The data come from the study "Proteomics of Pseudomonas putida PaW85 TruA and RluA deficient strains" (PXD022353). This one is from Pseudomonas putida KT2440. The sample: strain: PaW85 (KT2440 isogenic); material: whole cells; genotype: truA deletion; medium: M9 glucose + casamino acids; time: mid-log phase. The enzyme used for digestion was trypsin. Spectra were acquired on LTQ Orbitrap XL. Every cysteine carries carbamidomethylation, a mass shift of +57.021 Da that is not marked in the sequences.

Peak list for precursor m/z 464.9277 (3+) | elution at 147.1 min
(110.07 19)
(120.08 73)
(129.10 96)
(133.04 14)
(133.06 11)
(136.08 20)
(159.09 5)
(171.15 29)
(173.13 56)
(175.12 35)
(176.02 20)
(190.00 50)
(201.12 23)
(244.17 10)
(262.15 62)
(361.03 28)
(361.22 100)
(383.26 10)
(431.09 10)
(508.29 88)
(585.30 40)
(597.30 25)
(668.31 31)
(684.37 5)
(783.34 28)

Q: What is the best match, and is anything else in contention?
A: VKLLGVDCFVSR 0.98

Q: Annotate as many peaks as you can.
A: 120.08 = imm. F, 133.04 = imm. C(cam), 175.12 = y1, 262.15 = y2, 361.22 = y3, 383.26 = int(LLGV), 508.29 = y4, 668.31 = y5, 783.34 = y6

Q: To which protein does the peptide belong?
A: aminomethyltransferase (gcvT-I, Q88P67), residues 177 to 188.

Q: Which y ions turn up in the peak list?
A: y1, y2, y3, y4, y5 and y6.